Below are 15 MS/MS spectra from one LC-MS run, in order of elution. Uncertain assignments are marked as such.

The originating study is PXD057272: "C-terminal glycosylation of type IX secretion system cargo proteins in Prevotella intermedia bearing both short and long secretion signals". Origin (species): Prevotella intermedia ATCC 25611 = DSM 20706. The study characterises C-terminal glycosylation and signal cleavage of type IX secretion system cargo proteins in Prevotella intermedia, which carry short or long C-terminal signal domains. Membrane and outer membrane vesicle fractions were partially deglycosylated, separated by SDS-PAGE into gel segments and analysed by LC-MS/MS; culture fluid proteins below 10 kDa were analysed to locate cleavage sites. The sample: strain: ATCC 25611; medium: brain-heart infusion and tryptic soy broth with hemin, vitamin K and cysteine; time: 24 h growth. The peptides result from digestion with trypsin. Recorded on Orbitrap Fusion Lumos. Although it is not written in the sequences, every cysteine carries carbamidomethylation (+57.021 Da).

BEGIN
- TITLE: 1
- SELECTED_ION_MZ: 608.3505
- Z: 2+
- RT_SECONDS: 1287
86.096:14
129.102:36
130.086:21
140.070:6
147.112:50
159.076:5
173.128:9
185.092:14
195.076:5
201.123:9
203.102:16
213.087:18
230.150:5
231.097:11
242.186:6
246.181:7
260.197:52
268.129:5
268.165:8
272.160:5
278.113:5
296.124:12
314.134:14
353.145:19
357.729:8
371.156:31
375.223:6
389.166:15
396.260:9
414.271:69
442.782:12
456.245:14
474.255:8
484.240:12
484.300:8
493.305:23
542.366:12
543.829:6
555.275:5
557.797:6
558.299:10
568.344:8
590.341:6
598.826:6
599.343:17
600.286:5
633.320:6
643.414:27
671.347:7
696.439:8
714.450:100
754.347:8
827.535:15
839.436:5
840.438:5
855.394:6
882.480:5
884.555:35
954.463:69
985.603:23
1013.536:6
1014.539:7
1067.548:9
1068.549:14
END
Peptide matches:
* ETTGIATKPAVK [99%]
Calculated monoisotopic mass: 1214.6871 Da; Intensity explained: 64%
Assignments: 86.096 immonium L/I; 129.102 y_1-H2O; 130.086 y_1-NH3; 147.112 y_1; 159.076 internal TG; 203.102 a_2; 213.087 b_2-H2O; 230.150 internal TK; 231.097 b_2; 246.181 y_2; 268.165 internal PAV; 314.134 b_3-H2O; 357.729 y_7^2; 371.156 b_4-H2O; 389.166 b_4; 396.260 y_4-H2O; 414.271 y_4; 442.782 y_9^2; 484.240 b_5-H2O; 484.300 y_10-H2O^2; 493.305 y_10^2; 542.366 y_5; 543.829 y_11^2; 555.275 b_6-H2O; 599.343 p-H2O^2; 643.414 y_6; 696.439 y_7-H2O; 714.450 y_7; 827.535 y_8; 884.555 y_9; 985.603 y_10
Likely also present: VTAERNPADLK, 2+, precursor 607.33. Ions: 201.123 b_2; 260.197 y_2; 272.160 b_3; 375.223 y_3; 671.347 b_6; 839.436 b_8; 954.463 b_9; 1013.536 y_9; 1067.548 b_10

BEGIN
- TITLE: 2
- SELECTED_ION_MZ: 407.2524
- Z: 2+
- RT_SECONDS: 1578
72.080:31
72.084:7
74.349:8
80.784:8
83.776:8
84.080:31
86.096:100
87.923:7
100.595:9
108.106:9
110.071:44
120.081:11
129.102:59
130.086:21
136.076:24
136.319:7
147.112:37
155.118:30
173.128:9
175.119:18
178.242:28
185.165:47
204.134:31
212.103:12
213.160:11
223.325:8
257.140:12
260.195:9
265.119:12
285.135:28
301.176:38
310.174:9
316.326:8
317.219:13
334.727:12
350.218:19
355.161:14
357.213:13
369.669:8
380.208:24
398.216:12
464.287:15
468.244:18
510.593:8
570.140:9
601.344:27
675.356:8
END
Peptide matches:
* LVHFIGK [99%]
Calculated monoisotopic mass: 812.4909 Da; Intensity explained: 63%; Protein's organism: Prevotella intermedia
Assignments: 72.080 immonium V; 84.080 immonium K-NH3; 86.096 immonium L/I; 110.071 immonium H; 120.081 immonium F; 129.102 y_1-H2O; 130.086 y_1-NH3; 147.112 y_1; 185.165 a_2; 204.134 y_2; 213.160 b_2; 257.140 internal HF-CO; 285.135 internal HF; 301.176 y_5^2; 317.219 y_3; 350.218 b_3; 398.216 internal HFI; 464.287 y_4; 601.344 y_5

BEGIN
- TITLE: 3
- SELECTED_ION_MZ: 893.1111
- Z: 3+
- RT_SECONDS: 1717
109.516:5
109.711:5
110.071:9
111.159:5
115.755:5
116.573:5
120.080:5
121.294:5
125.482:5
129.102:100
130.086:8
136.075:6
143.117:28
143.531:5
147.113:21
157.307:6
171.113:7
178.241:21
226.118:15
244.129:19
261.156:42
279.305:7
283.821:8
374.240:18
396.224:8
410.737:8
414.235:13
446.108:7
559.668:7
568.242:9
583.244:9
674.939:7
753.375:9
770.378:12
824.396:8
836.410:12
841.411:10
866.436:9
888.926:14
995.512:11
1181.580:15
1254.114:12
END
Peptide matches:
* GIKDNQNIQIEQDGQKDDYTLNK [85%]
Calculated monoisotopic mass: 2676.2991 Da; Intensity explained: 68%; Protein's organism: Prevotella intermedia
Assignments: 129.102 y_1-H2O; 130.086 y_1-NH3; 136.075 immonium Y; 143.117 a_2; 147.113 y_1; 171.113 b_2; 244.129 y_2-NH3; 261.156 y_2; 374.240 y_3; 396.224 b_4-H2O; 414.235 b_4; 753.375 y_6; 770.378 b_7; 836.410 y_21^3; 841.411 b_15^2; 866.436 b_8-NH3; 888.926 y_15-H2O^2; 1181.580 y_10; 1254.114 y_21^2

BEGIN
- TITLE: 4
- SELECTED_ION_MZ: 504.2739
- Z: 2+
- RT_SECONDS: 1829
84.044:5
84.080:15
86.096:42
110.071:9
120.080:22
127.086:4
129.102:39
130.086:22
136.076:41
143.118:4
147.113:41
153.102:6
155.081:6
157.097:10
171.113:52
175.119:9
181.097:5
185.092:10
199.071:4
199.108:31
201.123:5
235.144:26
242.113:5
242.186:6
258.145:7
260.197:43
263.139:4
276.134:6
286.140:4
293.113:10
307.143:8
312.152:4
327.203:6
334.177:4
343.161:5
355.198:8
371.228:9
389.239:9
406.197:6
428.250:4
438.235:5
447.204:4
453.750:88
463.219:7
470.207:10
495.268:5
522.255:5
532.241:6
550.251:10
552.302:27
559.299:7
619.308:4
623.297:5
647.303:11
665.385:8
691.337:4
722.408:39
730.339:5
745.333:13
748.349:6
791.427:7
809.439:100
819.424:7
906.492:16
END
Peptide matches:
* TPSGIYELK [99%]
Calculated monoisotopic mass: 1006.5335 Da; Intensity explained: 79%
Assignments: 84.044 immonium E-H2O; 84.080 immonium K-NH3; 86.096 immonium L/I; 129.102 y_1-H2O; 130.086 y_1-NH3; 136.076 immonium Y; 147.113 y_1; 157.097 internal PS-CO; 171.113 a_2; 181.097 b_2-H2O; 185.092 internal PS; 199.108 b_2; 242.113 internal PSG; 242.186 y_2-H2O; 258.145 a_3; 260.197 y_2; 286.140 b_3; 293.113 internal YE; 334.177 internal GIY; 343.161 b_4; 355.198 internal PSGI; 371.228 y_3-H2O; 389.239 y_3; 406.197 internal IYE; 438.235 b_5-H2O; 453.750 y_8^2; 463.219 internal GIYE; 495.268 p-H2O^2; 552.302 y_4; 619.308 b_6; 647.303 internal PSGIYE; 665.385 y_5; 722.408 y_6; 730.339 b_7-H2O; 748.349 b_7; 791.427 y_7-H2O; 809.439 y_7; 906.492 y_8

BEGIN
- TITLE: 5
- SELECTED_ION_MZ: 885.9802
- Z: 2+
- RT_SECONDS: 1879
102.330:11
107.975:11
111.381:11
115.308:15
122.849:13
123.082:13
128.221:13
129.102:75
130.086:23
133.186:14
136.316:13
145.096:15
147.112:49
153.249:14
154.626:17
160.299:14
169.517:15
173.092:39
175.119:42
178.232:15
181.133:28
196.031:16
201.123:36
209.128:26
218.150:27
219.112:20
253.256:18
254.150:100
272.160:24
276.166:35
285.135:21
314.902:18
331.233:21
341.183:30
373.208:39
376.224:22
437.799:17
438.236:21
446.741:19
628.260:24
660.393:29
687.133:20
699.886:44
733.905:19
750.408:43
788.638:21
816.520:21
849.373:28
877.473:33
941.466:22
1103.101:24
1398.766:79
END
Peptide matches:
* ATVTPDKNNVATLDLAK [99%]
Calculated monoisotopic mass: 1769.9523 Da; Intensity explained: 53%
Assignments: 129.102 y_1-H2O; 130.086 y_1-NH3; 145.096 a_2; 147.112 y_1; 173.092 b_2; 201.123 y_2-NH3; 218.150 y_2; 254.150 b_3-H2O; 272.160 b_3; 331.233 y_3; 341.183 internal PDK; 373.208 b_4; 660.393 y_6; 699.886 y_13^2; 750.408 y_14^2; 877.473 p-NH3^2; 941.466 b_9; 1398.766 y_13

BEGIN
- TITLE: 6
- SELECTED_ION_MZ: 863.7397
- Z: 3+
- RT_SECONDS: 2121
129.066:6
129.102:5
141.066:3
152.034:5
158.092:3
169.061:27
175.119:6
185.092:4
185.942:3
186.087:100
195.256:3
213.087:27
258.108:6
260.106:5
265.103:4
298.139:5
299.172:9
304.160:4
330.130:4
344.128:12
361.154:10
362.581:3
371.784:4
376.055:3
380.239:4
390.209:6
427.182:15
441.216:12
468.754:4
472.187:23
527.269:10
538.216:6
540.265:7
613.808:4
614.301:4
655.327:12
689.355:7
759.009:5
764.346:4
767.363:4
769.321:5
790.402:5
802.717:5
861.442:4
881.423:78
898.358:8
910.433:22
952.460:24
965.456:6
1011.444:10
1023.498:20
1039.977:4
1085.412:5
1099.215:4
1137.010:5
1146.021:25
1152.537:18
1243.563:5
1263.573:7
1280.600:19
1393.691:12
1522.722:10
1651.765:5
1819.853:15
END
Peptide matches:
* GQIPDMQPAEEIQEAAPEQHSQR [99%]
Calculated monoisotopic mass: 2588.1925 Da; Intensity explained: 80%; Protein's organism: Prevotella intermedia
Assignments: 158.092 a_2; 169.061 b_2-NH3; 175.119 y_1; 185.092 internal PD-CO; 186.087 b_2; 213.087 internal PD; 258.108 internal QE; 260.106 internal MQ; 298.139 internal PAE; 299.172 b_3; 330.130 internal AEE; 344.128 internal PDM; 390.209 y_3; 427.182 internal PAEE; 441.216 y_7^2; 472.187 internal PDMQ; 527.269 y_4; 540.265 internal PAEEI; 655.327 y_5; 764.346 y_20^3; 881.423 y_7; 910.433 y_16^2; 952.460 y_8; 965.456 y_17-H2O^2; 1023.498 y_9; 1039.977 y_18^2; 1137.010 y_20-H2O^2; 1146.021 y_20^2; 1152.537 y_10; 1263.573 y_11-NH3; 1280.600 y_11; 1393.691 y_12; 1522.722 y_13; 1651.765 y_14; 1819.853 y_16

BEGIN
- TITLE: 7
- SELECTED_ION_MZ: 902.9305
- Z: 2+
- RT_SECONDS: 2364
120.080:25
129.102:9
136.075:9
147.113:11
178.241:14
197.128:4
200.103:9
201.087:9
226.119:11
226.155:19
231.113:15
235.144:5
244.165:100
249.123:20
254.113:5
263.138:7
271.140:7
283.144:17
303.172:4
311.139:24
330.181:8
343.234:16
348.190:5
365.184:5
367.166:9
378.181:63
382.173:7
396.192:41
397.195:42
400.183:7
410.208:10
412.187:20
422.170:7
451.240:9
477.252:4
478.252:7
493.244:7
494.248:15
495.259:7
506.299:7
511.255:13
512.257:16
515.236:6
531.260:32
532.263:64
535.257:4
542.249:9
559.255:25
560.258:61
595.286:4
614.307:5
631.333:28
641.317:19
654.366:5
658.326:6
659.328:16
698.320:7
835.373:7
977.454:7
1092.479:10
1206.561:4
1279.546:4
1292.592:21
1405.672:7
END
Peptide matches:
* EAAQISLDAAHYLCDK [90%]
Calculated monoisotopic mass: 1803.8461 Da; Intensity explained: 13%; Protein's organism: Prevotella intermedia
Assignments: 129.102 y_1-H2O; 136.075 immonium Y; 147.113 y_1; 201.087 b_2; 254.113 b_3-H2O; 382.173 b_4-H2O; 400.183 b_4; 422.170 y_3; 495.259 b_5-H2O; 535.257 y_4; 698.320 y_5; 835.373 y_6; 977.454 y_8; 1092.479 y_9; 1292.592 y_11; 1405.672 y_12

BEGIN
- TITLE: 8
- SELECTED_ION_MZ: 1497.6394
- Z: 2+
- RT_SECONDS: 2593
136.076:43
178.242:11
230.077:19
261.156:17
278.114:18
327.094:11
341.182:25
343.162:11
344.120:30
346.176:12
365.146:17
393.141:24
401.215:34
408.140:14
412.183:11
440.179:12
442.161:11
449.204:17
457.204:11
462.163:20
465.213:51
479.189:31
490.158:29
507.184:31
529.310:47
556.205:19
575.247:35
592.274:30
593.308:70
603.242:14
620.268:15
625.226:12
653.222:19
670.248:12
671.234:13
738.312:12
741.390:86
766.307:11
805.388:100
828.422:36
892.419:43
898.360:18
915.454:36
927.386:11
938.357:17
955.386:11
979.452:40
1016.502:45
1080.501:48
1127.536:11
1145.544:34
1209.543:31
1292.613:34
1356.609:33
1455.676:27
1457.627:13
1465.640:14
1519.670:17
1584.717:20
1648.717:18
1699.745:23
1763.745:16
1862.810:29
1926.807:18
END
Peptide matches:
* INDGGYYDGLYDEYFETSSPDKGM[+15.9949]NK [99%]
Calculated monoisotopic mass: 2993.2549 Da; Intensity explained: 81%
Assignments: 136.076 immonium Y; 230.077 internal ND; 261.156 y_2; 278.114 internal GGY; 341.182 internal PDK; 343.162 b_3; 344.120 internal NDGG; 393.141 internal DGGY; 401.215 y_4-CH4SO; 408.140 internal YDE; 440.179 b_5-NH3; 442.161 internal YYD; 449.204 internal YDGL; 457.204 b_5; 465.213 y_4; 529.310 y_5-CH4SO; 592.274 a_6; 593.308 y_5; 603.242 b_6-NH3; 620.268 b_6; 741.390 y_7-CH4SO; 766.307 b_7-NH3; 805.388 y_7; 828.422 y_8-CH4SO; 892.419 y_8; 898.360 b_8; 915.454 y_9-CH4SO; 927.386 a_9; 938.357 b_9-NH3; 955.386 b_9; 979.452 y_9; 1016.502 y_10-CH4SO; 1080.501 y_10; 1145.544 y_11-CH4SO; 1209.543 y_11; 1292.613 y_12-CH4SO; 1356.609 y_12; 1455.676 y_13-CH4SO; 1465.640 p-CH4SO^2; 1519.670 y_13; 1584.717 y_14-CH4SO; 1648.717 y_14; 1699.745 y_15-CH4SO; 1763.745 y_15; 1862.810 y_16-CH4SO; 1926.807 y_16

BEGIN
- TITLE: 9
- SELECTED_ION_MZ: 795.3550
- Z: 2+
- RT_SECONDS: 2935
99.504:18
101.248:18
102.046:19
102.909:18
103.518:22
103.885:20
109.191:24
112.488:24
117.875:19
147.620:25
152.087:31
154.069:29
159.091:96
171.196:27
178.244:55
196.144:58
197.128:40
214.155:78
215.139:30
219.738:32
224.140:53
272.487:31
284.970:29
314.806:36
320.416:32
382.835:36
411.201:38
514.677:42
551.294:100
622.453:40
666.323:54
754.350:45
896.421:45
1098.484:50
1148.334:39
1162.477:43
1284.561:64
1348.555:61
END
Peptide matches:
* QLWSDFM[+15.9949]DYNVR [90%]
Calculated monoisotopic mass: 1588.6980 Da; Intensity explained: 45%
Assignments: 159.091 immonium W; 214.155 a_2; 224.140 b_2-H2O; 411.201 b_3-NH3; 551.294 y_4; 666.323 y_5; 896.421 y_7-CH4SO; 1098.484 y_9-CH4SO; 1162.477 y_9; 1284.561 y_10-CH4SO; 1348.555 y_10

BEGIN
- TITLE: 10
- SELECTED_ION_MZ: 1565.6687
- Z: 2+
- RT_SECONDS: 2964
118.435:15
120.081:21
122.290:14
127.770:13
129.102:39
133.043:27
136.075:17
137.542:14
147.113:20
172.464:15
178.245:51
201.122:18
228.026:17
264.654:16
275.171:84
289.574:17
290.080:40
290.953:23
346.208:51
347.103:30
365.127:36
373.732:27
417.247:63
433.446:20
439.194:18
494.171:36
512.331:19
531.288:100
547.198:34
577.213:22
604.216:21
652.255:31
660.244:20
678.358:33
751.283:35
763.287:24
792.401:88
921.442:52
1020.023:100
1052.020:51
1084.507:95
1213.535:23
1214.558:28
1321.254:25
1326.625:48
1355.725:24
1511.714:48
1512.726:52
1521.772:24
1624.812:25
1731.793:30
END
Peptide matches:
* FGCEWAYTM[+15.9949]DGGDIGQLEYENFNAAGAK [99%]
Calculated monoisotopic mass: 3129.3121 Da; Intensity explained: 61%; Protein's organism: Prevotella intermedia
Assignments: 120.081 immonium F; 129.102 y_1-H2O; 133.043 immonium C(cam); 136.075 immonium Y; 147.113 y_1; 201.122 y_2-NH3; 275.171 y_3; 290.080 internal CE; 346.208 y_4; 347.103 internal GCE; 365.127 b_3; 417.247 y_5; 494.171 b_4; 531.288 y_6; 547.198 internal CEWA; 678.358 y_7; 751.283 b_6; 792.401 y_8; 921.442 y_9; 1084.507 y_10; 1326.625 y_12; 1511.714 y_14; 1512.726 y_14 M+1; 1624.812 y_15

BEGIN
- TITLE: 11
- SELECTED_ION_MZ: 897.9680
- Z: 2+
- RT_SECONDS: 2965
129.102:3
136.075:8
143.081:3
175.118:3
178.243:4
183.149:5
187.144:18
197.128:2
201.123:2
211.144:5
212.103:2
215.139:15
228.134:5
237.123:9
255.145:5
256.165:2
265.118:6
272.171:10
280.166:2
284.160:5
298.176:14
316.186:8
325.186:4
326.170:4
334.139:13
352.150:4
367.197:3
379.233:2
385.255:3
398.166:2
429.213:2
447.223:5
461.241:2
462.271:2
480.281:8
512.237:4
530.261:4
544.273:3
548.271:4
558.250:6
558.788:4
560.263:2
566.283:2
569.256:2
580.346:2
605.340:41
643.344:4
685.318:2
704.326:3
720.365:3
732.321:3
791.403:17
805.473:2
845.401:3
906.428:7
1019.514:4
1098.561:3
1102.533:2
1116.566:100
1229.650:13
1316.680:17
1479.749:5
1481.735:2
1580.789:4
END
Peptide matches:
* TLTYSLPLDADGYIPR [99%]
Calculated monoisotopic mass: 1793.9200 Da; Intensity explained: 80%
Assignments: 136.075 immonium Y; 175.118 y_1; 183.149 internal LP-CO; 187.144 a_2; 197.128 b_2-H2O; 201.123 internal SL; 211.144 internal LP; 215.139 b_2; 237.123 internal TY-CO; 255.145 y_2-NH3; 265.118 internal TY; 272.171 y_2; 298.176 b_3-H2O; 316.186 b_3; 326.170 internal PLD; 334.139 internal TYS-H2O; 352.150 internal TYS; 385.255 y_3; 461.241 b_4-H2O; 512.237 internal PLDAD; 548.271 b_5-H2O; 558.788 y_10^2; 566.283 b_5; 569.256 internal PLDADG; 605.340 y_5; 720.365 y_6; 791.403 y_7; 906.428 y_8; 1019.514 y_9; 1098.561 y_10-H2O; 1116.566 y_10; 1229.650 y_11; 1316.680 y_12; 1479.749 y_13; 1580.789 y_14

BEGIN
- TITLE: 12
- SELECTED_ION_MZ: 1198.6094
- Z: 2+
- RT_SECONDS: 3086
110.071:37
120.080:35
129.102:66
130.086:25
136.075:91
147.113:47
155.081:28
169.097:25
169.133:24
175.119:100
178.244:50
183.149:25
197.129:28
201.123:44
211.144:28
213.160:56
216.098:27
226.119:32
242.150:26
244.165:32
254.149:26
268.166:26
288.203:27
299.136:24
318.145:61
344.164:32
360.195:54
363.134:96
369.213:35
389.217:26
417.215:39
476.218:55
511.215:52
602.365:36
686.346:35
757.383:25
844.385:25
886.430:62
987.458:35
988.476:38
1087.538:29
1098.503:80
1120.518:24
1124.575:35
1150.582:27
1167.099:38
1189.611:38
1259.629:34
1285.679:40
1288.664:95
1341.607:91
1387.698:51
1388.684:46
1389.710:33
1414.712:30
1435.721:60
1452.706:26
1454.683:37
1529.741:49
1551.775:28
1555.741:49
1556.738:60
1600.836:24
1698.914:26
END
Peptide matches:
* LVM[+15.9949]PVATLTIGWPDEAPTPTDR [90%]
Calculated monoisotopic mass: 2395.2093 Da; Intensity explained: 29%
Assignments: 175.119 y_1; 213.160 b_2; 268.166 internal PVA; 344.164 internal VM[+15.9949]P; 360.195 b_3; 369.213 internal PVAT; 686.346 y_6; 757.383 y_7; 886.430 y_8; 1098.503 y_10; 1189.611 p-H2O^2; 1341.607 y_12; 1454.683 y_13; 1555.741 y_14; 1556.738 y_14 M+1

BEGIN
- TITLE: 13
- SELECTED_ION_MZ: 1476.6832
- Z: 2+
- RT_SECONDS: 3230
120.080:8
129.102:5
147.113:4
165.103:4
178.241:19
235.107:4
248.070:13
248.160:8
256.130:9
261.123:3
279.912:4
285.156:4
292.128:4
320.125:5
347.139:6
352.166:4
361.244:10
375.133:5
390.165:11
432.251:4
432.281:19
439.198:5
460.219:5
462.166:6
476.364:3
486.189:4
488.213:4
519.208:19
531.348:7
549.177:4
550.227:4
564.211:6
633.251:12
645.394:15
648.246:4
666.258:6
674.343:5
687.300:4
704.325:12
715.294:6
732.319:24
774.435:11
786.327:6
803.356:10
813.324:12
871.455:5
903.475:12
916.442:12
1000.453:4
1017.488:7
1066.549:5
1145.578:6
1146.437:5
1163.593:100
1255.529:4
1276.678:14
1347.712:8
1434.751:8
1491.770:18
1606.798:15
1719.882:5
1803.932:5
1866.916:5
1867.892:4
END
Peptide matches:
* SCVDFGFSSVM[+15.9949]IDGSALPYEENVALTK [99%]
Calculated monoisotopic mass: 2951.3569 Da; Intensity explained: 73%; Protein's organism: Prevotella intermedia
Assignments: 120.080 immonium F; 129.102 y_1-H2O; 147.113 y_1; 235.107 internal FS; 248.070 b_2; 248.160 y_2; 261.123 internal PY; 285.156 internal NVA; 292.128 internal GFS; 320.125 internal DFG; 347.139 b_3; 352.166 internal FGF; 361.244 y_3; 375.133 internal CVD; 390.165 internal PYE; 432.281 y_4; 439.198 internal FGFS; 462.166 b_4; 519.208 internal PYEE; 531.348 y_5; 633.251 internal PYEEN; 645.394 y_6; 648.246 b_6-H2O; 666.258 b_6; 732.319 internal PYEENV; 774.435 y_7; 813.324 b_7; 903.475 y_8; 1066.549 y_9; 1145.578 y_10-H2O; 1163.593 y_10; 1276.678 y_11; 1347.712 y_12; 1434.751 y_13; 1491.770 y_14; 1606.798 y_15; 1719.882 y_16; 1866.916 y_17

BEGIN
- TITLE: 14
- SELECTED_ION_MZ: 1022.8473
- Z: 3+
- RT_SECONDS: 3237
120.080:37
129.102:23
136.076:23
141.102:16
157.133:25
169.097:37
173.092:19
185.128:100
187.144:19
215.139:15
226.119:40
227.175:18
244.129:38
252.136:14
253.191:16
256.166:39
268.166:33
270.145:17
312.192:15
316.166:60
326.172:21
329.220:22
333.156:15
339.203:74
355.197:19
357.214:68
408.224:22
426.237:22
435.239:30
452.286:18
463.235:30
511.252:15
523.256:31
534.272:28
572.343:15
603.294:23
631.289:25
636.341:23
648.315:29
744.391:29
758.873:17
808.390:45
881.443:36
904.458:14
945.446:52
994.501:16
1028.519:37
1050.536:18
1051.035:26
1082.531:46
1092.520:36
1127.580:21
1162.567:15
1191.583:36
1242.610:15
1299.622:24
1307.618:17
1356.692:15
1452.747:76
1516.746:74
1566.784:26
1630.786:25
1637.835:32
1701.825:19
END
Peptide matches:
* IAATLSSTGTPAFFANPLDVFHGDLGAM[+15.9949]TK [90%]
Calculated monoisotopic mass: 3065.5168 Da; Intensity explained: 81%
Assignments: 120.080 immonium F; 129.102 y_1-H2O; 141.102 internal PA-CO; 157.133 a_2; 169.097 internal PA; 173.092 internal AT; 185.128 b_2; 187.144 internal TL-CO; 215.139 internal TL; 226.119 internal AAT-H2O; 244.129 internal AAT; 252.136 internal TPA-H2O; 256.166 b_3; 270.145 internal TPA; 316.166 internal PAF; 326.172 internal PLD; 329.220 a_4; 333.156 internal FAN; 339.203 b_4-H2O; 357.214 b_4; 452.286 b_5-H2O; 463.235 internal PAFF; 523.256 y_5; 534.272 internal PAFFA; 572.343 y_6-CH4SO; 636.341 y_6; 648.315 internal PAFFAN; 744.391 y_8-CH4SO; 758.873 y_14^2; 808.390 y_8; 881.443 y_9-CH4SO; 945.446 y_9; 1028.519 y_10-CH4SO; 1050.536 y_20-CH4SO^2; 1051.035 y_20-CH4SO^2 M+1; 1082.531 y_20^2; 1092.520 y_10; 1127.580 y_11-CH4SO; 1191.583 y_11; 1242.610 y_12-CH4SO; 1452.747 y_14-CH4SO; 1516.746 y_14; 1566.784 y_15-CH4SO; 1630.786 y_15; 1637.835 y_16-CH4SO; 1701.825 y_16

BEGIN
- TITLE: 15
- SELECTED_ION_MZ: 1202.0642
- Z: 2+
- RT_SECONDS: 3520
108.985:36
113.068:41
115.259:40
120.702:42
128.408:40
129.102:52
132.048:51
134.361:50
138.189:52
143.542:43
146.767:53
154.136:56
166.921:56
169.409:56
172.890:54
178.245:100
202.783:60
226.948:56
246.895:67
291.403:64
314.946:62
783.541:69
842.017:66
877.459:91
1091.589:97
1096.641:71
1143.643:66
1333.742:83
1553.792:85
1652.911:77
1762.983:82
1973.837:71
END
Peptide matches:
* EQEM[+15.9949]TSQSDFITLFIDAFHK [60%]
Assignments: 129.102 y_1-H2O; 877.459 y_7; 1091.589 y_9; 1333.742 y_11-H2O; 1553.792 y_13